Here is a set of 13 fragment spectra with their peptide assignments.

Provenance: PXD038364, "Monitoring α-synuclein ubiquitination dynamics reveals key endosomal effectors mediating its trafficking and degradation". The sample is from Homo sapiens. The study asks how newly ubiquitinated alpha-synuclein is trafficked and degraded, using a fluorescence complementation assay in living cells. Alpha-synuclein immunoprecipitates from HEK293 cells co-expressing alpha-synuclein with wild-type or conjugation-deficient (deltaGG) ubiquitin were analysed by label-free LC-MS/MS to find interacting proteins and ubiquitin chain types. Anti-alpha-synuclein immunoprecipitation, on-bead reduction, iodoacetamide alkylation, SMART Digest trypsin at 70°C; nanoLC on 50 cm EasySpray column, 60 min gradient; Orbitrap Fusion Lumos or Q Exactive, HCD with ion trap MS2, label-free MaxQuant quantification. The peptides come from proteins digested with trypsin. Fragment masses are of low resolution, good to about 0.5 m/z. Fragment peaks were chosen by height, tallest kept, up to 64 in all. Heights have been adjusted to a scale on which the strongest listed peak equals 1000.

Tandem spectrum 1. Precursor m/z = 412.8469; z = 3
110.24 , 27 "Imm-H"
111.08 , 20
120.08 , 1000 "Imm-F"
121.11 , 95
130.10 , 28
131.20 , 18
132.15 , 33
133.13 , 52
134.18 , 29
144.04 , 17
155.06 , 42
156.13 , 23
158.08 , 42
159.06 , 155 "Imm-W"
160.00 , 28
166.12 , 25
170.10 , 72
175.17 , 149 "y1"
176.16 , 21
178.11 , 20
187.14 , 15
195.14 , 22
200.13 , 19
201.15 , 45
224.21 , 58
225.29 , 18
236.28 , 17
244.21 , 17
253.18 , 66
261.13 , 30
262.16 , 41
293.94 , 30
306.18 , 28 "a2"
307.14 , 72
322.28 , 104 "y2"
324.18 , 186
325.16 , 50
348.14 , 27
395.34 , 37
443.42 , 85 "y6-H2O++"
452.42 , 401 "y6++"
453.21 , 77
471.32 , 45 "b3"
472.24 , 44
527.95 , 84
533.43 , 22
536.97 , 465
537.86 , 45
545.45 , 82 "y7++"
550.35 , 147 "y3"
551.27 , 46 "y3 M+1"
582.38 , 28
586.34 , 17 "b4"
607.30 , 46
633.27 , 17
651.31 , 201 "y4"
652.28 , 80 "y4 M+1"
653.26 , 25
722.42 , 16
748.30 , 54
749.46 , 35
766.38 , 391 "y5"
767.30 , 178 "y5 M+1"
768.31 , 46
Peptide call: FWHDTC[+125.0477]FR, fairly high

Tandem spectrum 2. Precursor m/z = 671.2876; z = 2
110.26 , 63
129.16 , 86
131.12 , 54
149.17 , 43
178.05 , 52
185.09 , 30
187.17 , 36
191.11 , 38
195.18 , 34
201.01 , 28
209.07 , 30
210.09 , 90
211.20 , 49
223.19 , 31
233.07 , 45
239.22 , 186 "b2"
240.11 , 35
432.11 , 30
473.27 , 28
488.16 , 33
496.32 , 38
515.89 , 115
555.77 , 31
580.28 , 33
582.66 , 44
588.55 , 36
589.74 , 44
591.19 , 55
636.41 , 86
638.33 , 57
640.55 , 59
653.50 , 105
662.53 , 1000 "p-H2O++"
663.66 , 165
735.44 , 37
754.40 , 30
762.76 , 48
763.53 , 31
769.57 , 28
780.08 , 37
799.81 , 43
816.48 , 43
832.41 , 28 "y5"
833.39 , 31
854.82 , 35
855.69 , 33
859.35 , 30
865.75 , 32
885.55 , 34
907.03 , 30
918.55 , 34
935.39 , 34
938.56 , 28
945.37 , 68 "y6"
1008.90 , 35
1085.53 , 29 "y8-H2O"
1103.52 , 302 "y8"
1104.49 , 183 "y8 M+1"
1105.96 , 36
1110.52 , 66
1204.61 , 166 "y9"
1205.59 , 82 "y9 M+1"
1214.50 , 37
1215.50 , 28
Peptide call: HTSALC[+125.0477]NSC[+125.0477]R, fairly high

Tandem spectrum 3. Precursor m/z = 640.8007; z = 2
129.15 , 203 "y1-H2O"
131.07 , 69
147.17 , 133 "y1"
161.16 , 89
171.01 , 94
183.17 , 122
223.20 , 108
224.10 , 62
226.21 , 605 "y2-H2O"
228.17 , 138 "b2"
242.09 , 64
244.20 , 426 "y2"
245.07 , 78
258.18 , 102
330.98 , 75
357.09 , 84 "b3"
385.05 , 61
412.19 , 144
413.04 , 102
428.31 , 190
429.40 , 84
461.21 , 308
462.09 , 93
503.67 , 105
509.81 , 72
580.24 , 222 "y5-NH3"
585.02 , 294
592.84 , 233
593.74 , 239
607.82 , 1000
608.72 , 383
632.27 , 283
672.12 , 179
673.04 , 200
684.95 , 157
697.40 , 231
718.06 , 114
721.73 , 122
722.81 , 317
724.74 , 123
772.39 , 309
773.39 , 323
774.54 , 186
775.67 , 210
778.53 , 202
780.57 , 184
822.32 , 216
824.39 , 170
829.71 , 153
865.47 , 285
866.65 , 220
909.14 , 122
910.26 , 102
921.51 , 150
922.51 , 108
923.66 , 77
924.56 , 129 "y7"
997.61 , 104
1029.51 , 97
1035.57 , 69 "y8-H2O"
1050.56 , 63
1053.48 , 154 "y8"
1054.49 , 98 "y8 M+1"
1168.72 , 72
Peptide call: LNEC[+125.0477]VDHTPK, fairly high

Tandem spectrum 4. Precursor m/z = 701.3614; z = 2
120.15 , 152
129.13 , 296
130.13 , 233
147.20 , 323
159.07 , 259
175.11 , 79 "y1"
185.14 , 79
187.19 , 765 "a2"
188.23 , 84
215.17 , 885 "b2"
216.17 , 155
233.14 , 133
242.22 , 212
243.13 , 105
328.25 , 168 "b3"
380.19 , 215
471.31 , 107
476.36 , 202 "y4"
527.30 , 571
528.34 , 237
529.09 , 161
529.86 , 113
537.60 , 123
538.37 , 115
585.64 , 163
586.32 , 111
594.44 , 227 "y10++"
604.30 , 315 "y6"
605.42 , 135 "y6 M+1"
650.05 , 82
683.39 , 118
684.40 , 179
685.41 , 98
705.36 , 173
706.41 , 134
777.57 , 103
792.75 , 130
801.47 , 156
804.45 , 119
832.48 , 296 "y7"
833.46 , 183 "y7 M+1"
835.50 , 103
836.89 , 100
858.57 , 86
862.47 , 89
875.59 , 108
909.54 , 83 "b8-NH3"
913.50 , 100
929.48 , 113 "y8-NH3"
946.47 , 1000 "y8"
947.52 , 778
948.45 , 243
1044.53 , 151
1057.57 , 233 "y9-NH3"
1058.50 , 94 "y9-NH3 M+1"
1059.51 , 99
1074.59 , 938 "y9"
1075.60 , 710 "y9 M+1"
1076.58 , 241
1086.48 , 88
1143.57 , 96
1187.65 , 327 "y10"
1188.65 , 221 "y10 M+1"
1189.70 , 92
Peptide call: TLIQNC[+125.0477]GASTIR, fairly high

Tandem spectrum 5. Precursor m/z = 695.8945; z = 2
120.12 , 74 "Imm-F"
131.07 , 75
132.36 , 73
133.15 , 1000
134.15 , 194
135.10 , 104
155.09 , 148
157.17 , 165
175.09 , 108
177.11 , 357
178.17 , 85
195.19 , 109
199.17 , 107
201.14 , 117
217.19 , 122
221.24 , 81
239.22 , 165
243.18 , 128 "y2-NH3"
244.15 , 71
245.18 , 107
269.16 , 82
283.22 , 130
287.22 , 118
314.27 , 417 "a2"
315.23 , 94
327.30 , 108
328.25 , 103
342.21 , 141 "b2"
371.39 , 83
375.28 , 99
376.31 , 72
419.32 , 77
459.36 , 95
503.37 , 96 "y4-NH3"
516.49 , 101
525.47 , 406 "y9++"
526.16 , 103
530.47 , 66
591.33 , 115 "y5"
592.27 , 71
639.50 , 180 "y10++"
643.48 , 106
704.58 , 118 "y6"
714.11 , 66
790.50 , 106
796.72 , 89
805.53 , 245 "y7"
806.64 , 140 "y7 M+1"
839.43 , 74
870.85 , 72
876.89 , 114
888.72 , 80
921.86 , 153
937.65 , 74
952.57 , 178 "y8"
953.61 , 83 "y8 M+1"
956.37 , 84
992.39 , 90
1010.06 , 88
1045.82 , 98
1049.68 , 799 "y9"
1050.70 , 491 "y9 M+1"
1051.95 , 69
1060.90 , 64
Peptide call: IC[+125.0477]PFTIAIFLK, fairly high

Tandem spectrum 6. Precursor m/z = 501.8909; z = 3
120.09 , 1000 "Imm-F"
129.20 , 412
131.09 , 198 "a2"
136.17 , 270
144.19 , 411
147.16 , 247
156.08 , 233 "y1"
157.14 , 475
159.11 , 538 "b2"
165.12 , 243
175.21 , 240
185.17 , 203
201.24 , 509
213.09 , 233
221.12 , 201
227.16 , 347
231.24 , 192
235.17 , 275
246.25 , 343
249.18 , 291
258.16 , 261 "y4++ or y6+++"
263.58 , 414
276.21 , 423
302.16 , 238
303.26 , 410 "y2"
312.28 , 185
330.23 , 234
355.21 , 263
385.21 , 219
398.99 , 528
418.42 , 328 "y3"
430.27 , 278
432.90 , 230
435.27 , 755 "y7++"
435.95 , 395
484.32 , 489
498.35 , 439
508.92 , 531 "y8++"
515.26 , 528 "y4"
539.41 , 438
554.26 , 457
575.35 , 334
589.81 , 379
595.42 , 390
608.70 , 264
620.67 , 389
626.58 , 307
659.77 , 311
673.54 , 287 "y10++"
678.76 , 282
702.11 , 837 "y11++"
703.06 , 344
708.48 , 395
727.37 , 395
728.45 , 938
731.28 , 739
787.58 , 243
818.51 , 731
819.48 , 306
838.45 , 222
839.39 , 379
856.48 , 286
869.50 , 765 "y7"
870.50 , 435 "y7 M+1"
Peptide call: TGC[+125.0477]TFPEKPDFH, fairly high

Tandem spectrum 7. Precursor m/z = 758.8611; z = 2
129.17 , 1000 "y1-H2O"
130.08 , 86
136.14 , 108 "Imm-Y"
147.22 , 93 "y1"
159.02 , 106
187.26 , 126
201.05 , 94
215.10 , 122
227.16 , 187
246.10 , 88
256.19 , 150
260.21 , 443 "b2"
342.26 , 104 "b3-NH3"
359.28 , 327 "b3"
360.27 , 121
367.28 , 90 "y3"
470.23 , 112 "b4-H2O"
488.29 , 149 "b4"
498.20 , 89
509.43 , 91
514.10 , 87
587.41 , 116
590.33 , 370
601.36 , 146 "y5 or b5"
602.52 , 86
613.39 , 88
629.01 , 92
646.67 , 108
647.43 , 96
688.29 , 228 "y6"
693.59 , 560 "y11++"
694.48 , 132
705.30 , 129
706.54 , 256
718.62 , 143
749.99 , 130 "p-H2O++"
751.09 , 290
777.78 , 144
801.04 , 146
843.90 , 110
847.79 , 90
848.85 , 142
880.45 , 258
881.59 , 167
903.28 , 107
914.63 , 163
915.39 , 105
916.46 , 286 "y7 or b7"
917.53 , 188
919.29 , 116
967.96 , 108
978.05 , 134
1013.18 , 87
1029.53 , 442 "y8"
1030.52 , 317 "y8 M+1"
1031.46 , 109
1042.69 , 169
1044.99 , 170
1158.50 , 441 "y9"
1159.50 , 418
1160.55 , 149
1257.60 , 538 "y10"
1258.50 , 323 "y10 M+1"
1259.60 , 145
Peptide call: MKVELC[+125.0477]SFSGYK, fairly high

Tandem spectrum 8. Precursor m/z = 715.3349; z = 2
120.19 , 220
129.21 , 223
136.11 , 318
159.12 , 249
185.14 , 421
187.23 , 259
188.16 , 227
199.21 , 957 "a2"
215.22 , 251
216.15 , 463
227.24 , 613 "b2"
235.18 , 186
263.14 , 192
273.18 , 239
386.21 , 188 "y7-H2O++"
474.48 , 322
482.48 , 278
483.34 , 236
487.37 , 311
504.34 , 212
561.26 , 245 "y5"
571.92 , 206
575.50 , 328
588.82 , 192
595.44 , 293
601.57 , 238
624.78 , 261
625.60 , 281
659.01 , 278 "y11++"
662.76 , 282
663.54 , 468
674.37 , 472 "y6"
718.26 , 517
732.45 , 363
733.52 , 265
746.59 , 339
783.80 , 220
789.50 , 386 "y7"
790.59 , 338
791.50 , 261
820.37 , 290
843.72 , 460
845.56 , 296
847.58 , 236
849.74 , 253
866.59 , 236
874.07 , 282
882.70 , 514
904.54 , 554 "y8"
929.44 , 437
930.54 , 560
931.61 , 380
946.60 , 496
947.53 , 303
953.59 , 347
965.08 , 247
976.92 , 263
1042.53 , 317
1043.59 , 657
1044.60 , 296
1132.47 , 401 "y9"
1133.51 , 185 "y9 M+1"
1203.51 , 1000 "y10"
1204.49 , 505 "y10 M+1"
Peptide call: ILAC[+125.0477]DDLDEAAR, fairly high

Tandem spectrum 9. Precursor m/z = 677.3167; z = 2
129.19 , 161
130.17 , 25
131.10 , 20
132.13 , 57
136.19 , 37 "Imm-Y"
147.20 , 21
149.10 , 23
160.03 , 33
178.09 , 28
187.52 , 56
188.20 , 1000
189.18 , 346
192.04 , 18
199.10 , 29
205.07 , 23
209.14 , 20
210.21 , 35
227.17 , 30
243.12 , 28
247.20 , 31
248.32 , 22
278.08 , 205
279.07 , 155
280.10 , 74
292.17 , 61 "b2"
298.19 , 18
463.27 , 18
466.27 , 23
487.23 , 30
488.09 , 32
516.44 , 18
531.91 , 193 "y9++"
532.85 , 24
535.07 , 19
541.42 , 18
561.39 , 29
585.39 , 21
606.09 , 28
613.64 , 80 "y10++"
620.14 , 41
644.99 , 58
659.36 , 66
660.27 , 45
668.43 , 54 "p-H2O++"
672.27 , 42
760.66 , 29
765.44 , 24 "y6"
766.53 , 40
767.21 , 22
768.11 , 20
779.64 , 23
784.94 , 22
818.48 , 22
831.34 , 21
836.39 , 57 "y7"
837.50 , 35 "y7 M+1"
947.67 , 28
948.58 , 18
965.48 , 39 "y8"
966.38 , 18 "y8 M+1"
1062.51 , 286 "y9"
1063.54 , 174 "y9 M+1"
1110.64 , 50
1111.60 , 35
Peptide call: KYPEAAAC[+125.0477]YGR, fairly high

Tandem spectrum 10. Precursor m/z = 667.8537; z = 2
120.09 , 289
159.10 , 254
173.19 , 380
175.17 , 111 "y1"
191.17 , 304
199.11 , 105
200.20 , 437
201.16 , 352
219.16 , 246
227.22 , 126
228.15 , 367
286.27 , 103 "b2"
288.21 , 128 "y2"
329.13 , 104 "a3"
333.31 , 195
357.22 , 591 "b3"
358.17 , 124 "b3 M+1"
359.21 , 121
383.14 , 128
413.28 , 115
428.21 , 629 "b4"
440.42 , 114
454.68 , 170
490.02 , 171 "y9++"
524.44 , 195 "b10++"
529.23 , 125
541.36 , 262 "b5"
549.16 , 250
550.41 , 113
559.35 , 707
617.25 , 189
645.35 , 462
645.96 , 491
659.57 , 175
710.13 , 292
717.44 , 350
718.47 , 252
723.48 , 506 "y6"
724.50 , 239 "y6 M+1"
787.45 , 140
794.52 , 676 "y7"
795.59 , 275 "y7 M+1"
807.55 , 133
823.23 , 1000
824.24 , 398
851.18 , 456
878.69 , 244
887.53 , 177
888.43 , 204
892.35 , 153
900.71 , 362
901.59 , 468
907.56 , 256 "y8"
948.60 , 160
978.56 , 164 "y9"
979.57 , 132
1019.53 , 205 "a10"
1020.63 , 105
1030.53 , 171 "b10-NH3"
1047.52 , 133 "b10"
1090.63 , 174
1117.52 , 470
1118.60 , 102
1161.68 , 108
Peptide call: C[+125.0477]GAALAGHQLIR, fairly high

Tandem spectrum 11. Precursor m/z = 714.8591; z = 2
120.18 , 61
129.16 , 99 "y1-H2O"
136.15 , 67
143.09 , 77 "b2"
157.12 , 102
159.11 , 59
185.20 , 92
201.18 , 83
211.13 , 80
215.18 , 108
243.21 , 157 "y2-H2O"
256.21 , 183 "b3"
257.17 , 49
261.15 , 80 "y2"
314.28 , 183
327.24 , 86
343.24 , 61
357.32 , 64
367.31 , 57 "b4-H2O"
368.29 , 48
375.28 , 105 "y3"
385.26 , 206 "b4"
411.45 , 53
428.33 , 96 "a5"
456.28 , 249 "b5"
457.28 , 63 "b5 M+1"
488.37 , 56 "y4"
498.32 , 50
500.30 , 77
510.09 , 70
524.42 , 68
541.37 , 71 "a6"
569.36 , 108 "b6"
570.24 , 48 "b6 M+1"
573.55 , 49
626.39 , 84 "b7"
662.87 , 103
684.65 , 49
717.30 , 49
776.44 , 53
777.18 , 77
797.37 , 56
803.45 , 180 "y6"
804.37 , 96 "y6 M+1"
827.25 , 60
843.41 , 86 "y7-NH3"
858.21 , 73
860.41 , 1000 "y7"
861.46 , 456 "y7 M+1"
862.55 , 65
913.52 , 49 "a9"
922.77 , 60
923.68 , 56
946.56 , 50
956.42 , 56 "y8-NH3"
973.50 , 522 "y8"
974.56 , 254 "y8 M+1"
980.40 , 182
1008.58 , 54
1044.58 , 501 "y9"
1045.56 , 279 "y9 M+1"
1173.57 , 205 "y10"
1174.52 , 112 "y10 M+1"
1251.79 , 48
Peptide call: AALEALGSC[+125.0477]LNNK, fairly high

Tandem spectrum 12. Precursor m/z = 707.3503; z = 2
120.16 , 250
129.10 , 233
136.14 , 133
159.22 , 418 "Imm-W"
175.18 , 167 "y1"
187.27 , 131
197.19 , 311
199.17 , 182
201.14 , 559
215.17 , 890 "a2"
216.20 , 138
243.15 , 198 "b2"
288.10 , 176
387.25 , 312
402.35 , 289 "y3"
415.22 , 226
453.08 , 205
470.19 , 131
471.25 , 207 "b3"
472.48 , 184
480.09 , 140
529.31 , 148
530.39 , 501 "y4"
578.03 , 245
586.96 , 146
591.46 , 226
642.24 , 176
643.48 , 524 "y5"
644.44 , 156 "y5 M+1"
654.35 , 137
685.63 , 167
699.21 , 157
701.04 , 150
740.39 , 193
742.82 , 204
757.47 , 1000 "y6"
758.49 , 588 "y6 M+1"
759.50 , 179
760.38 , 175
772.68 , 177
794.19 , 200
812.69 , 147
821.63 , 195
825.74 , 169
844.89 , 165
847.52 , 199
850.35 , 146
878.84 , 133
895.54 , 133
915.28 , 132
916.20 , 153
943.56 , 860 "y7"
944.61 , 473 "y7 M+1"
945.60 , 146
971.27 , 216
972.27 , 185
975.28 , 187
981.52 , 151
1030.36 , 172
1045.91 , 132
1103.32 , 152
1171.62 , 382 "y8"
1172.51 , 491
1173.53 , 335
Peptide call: EIC[+125.0477]WNLQNIR, fairly high

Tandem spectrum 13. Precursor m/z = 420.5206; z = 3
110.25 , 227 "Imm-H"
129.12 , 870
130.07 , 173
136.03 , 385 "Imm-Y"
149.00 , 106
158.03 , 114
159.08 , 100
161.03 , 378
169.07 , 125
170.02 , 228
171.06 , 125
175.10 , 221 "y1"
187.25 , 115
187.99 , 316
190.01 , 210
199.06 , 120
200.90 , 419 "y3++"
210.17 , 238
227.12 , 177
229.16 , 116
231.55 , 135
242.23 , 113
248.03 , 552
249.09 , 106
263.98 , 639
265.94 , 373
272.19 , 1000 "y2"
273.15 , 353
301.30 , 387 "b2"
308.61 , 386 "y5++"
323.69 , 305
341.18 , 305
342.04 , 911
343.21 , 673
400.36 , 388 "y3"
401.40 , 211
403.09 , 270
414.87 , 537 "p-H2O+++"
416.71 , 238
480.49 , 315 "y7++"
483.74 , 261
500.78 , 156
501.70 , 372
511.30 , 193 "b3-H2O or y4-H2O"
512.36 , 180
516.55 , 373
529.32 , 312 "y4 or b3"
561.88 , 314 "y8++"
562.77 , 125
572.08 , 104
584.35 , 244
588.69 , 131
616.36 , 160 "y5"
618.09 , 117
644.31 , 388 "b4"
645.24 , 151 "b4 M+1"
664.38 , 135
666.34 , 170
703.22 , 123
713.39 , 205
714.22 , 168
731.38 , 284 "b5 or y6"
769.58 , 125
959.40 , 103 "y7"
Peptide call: HYC[+125.0477]DSEKPR, fairly high